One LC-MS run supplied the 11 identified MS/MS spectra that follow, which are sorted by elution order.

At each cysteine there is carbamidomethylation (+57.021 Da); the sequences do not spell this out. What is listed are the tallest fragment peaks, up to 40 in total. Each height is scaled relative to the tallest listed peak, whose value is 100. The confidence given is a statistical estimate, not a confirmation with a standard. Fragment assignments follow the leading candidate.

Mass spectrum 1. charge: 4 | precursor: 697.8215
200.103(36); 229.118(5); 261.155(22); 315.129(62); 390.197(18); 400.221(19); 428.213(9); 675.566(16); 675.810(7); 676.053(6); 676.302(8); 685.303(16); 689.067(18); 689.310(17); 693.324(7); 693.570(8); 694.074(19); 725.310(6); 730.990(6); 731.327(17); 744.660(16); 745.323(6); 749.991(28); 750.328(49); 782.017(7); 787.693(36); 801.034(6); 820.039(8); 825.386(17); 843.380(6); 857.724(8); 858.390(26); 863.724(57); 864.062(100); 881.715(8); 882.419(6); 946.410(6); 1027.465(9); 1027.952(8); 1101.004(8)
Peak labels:
mz,ion
261.155,y2+
390.197,y3+
685.303,y17+++
730.990,y18+++
749.991,y19+++
787.693,y20+++
825.386,y21+++
863.724,y22+++
200.103,b2+
315.129,b3+
428.213,b4+
843.380,b22+++
400.221,a4+
693.324,parent-H2O++++
693.570,parent-NH3++++
229.118,int DI
750.328,y19+++ iso1
864.062,y22+++ iso1
Putative IDs:
- AQDIIGHHQSEDRETSDRAHDENK	highly likely
Explained intensity: 68% | Cleavages seen: 8 of 23

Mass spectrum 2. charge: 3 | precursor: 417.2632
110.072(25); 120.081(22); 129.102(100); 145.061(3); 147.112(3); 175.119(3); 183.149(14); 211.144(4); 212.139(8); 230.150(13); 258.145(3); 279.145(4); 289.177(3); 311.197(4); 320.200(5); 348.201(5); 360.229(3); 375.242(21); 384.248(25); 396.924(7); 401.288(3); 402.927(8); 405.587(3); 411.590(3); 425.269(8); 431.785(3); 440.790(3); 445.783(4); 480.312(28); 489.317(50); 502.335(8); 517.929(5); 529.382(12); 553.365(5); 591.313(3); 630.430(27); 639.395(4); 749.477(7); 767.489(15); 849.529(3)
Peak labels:
mz,ion
147.112,y1+
529.382,y4+
630.430,y5+
767.489,y6+
384.248,y6++
440.790,y7++
489.317,y8++
553.365,y9++
145.061,b1+
129.102,y1-H2O+
749.477,y6-H2O+
375.242,y6-H2O++
431.785,y7-H2O++
480.312,y8-H2O++
411.590,parent-NH3+++
183.149,int PI-CO
211.144,int PI
348.201,int PIH
110.072,immonium H
Putative IDs:
- (carb)-TKPIHTIIRK	almost certain
Explained intensity: 74% | Cleavages seen: 7 of 9

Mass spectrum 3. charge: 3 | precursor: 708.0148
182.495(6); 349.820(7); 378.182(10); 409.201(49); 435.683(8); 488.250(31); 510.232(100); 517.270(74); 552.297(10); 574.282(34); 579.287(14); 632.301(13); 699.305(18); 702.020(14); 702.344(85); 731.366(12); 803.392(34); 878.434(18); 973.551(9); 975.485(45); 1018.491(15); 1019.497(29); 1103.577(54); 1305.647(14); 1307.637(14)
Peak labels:
mz,ion
517.270,y5+
632.301,y6+
731.366,y7+
878.434,y8+
975.485,y9+
488.250,y9++
1103.577,y10+
552.297,y10++
1305.647,y12+
409.201,b6++
510.232,b8++
574.282,b9++
803.392,b13++
702.020,parent-H2O+++
702.344,parent-NH3+++
Putative IDs:
- RPRYEDSDKPFVDSPASR	highly likely
Explained intensity: 82% | Cleavages seen: 7 of 17

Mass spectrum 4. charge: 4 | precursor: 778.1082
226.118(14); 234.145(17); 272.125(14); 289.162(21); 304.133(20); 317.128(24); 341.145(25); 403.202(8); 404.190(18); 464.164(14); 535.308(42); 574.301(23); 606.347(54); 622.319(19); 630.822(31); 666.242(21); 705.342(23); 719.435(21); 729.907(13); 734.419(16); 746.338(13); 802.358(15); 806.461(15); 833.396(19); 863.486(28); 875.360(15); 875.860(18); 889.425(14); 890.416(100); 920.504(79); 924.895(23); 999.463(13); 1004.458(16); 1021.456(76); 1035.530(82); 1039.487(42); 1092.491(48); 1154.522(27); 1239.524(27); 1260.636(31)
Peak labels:
mz,ion
234.145,y2+
535.308,y5+
606.347,y6+
719.435,y7+
806.461,y8+
863.486,y9+
920.504,y10+
1035.530,y11+
1260.636,y13+
630.822,y13++
272.125,b3+
924.895,b18++
622.319,y13-NH3++
341.145,b4-H2O+
226.118,int PQ
Putative IDs:
- VGDSDGSSNLDGKKEDEDPQDGGSLASTLSK at M+1	highly likely
Explained intensity: 43% | Cleavages seen: 10 of 30

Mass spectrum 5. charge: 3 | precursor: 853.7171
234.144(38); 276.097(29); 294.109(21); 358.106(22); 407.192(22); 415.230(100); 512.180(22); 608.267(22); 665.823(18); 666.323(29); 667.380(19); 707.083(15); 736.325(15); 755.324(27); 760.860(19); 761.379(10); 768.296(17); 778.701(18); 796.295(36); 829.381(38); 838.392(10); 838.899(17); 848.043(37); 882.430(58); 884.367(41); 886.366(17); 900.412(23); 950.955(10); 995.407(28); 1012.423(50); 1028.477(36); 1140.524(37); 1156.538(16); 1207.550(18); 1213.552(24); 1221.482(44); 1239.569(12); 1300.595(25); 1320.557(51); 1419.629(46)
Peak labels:
mz,ion
234.144,y2+
755.324,y7+
884.367,y8+
1012.423,y9+
1140.524,y10+
882.430,y16++
950.955,y17++
358.106,b3+
796.295,b7+
1221.482,b11+
1320.557,b12+
1419.629,b13+
838.392,b15++
995.407,y9-NH3+
760.860,y14-H2O++
512.180,b5-H2O+
829.381,b15-H2O++
768.296,a7+
848.043,parent-NH3+++
838.899,b15++ iso1
Putative IDs:
- (pyro)-QDMATEHPQAEVVKQESSMSESK	highly likely
Explained intensity: 57% | Cleavages seen: 10 of 22

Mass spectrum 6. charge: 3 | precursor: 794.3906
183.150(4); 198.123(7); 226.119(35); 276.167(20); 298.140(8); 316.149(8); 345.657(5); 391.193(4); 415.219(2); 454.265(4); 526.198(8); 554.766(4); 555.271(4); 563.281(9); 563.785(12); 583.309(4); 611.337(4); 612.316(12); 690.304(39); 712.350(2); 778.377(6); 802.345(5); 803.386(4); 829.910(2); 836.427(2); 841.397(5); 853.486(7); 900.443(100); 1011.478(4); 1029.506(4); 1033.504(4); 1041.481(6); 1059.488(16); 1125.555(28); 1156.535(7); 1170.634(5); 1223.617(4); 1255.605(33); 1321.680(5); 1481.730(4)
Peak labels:
mz,ion
276.167,y2+
391.193,y3+
690.304,y6+
345.657,y6++
803.386,y7+
900.443,y8+
1125.555,y10+
563.281,y10++
1321.680,y12+
316.149,b3+
415.219,b4+
802.345,b7+
1059.488,b9+
1156.535,b10+
1255.605,b11+
1011.478,y9-NH3+
554.766,y10-NH3++
298.140,b3-H2O+
1041.481,b9-H2O+
198.123,int PQ-CO
226.119,int PQ
454.265,int KEPV
555.271,y10-NH3++ iso1
563.785,y10++ iso1
Putative IDs:
- VSEVEEEKEPVPQPLPSDDTR at M+1	highly likely
Explained intensity: 83% | Cleavages seen: 11 of 20

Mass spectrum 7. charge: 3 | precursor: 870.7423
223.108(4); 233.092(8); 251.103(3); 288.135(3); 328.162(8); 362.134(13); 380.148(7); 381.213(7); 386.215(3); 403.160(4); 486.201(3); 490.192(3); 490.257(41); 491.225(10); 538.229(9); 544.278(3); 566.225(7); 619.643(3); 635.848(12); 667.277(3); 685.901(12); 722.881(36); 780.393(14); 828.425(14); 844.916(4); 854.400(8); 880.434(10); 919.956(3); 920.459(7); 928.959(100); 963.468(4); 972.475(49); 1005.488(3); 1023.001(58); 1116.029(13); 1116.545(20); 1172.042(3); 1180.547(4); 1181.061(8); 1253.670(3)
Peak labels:
mz,ion
386.215,y4+
635.848,y13++
722.881,y15++
780.393,y16++
844.916,y17++
880.434,y18++
928.959,y19++
972.475,y20++
1023.001,y21++
251.103,b2+
380.148,b3+
566.225,b4+
667.277,b5+
1253.670,y13-NH3+
919.956,y19-H2O++
963.468,y20-H2O++
1172.042,y23-NH3++
233.092,b2-H2O+
362.134,b3-H2O+
223.108,a2+
538.229,a4+
288.135,int WT
403.160,int SEW
Putative IDs:
- YSEWTSPAEDSSPGISLSSSRGPGR	highly likely
Explained intensity: 68% | Cleavages seen: 11 of 24

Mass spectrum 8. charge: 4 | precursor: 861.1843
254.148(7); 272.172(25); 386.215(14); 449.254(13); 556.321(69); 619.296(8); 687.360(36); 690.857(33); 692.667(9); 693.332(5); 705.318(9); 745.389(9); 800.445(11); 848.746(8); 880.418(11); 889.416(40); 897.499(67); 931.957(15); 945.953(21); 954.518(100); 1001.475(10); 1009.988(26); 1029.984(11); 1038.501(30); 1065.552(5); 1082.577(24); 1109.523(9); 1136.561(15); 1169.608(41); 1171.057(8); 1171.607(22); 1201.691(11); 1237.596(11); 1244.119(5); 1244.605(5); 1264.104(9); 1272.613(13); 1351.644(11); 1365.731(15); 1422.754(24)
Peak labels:
mz,ion
272.172,y2+
386.215,y3+
556.321,y5+
687.360,y6+
800.445,y7+
897.499,y8+
449.254,y8++
954.518,y9+
1082.577,y10+
1169.608,y11+
1365.731,y13+
1422.754,y14+
705.318,b7+
1109.523,b11+
1237.596,b12+
619.296,b12++
1351.644,b14+
889.416,b19++
945.953,b20++
1009.988,b21++
1038.501,b22++
692.667,b22+++
1136.561,b24++
1244.119,b26++
1272.613,b27++
848.746,b27+++
1065.552,y10-NH3+
880.418,b19-H2O++
1001.475,b21-NH3++
1029.984,b22-NH3++
1171.057,b25-H2O++
1264.104,b27-NH3++
254.148,int GPV
Putative IDs:
- GMQGPPHPHGIQGGPGSQGIQGPVSQGPLMGLNPR at M+1	highly likely
Explained intensity: 88% | Cleavages seen: 17 of 34

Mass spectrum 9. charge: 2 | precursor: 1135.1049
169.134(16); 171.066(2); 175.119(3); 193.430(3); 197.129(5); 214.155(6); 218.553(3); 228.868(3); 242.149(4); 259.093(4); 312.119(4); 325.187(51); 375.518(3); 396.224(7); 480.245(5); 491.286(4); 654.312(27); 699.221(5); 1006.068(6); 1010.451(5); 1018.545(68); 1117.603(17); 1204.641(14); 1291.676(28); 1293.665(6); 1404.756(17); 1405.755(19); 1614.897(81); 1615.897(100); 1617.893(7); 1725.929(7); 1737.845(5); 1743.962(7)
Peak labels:
mz,ion
491.286,y5+
1018.545,y10+
1117.603,y11+
1204.641,y12+
1291.676,y13+
1404.756,y14+
1614.897,y16+
259.093,b2+
654.312,b6+
1725.929,y17-NH3+
312.119,b3-H2O+
169.134,int PV-CO
197.129,int PV
325.187,int PVQ
396.224,int APVQ
1405.755,y14+ iso1
1615.897,y16+ iso1
Putative IDs:
- EEAPVQPILSSVPTTEVSTGVK at M+1	highly likely
Explained intensity: 86% | Cleavages seen: 8 of 21

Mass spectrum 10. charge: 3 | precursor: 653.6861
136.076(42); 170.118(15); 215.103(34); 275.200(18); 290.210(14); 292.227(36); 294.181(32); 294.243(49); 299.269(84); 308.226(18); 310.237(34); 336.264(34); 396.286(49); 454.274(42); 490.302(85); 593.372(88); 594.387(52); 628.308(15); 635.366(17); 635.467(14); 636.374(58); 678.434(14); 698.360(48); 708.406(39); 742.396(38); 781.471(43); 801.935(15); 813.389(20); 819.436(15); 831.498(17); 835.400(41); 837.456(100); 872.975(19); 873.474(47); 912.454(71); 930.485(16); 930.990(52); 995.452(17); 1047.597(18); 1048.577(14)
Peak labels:
mz,ion
294.181,y2+
490.302,y4+
708.406,y6+
837.456,y7+
1047.597,y9+
801.935,y14++
872.975,y16++
930.485,y17++
215.103,b2+
912.454,b9+
819.436,y7-H2O+
Putative IDs:
- VDAANRLGDPLEAFPVFK	highly likely
Explained intensity: 30% | Cleavages seen: 8 of 17

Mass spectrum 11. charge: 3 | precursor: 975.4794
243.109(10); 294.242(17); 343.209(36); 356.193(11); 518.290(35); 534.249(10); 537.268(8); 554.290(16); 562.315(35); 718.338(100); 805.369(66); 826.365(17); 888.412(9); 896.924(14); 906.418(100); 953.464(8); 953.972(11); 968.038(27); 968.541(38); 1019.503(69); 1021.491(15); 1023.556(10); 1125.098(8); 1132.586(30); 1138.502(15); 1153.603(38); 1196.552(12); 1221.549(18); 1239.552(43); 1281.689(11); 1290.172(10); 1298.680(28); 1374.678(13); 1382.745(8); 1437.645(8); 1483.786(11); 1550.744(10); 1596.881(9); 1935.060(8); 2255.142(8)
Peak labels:
mz,ion
534.249,y4+
718.338,y6+
805.369,y7+
906.418,y8+
1019.503,y9+
1132.586,y10+
1374.678,y12+
826.365,b7+
1138.502,b11+
1239.552,b12+
1437.645,b14+
1550.744,b15+
896.924,b17++
953.464,b18++
888.412,y8-H2O+
1221.549,b12-H2O+
243.109,int QN
356.193,int LNQ
554.290,int PTLNQ
953.972,b18++ iso1
Putative IDs:
- (carb)-FAGQNQHPSGATPTLNQLLTSPSPMMR	highly likely
Explained intensity: 61% | Cleavages seen: 11 of 26

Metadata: The sample is from Homo sapiens. The sample: strain: U2OS; treatment: untreated; time: 0 h; extract: His10-SUMO-2 conjugate purification (denaturing). Enzyme: trypsin. Fragmentation | HCD.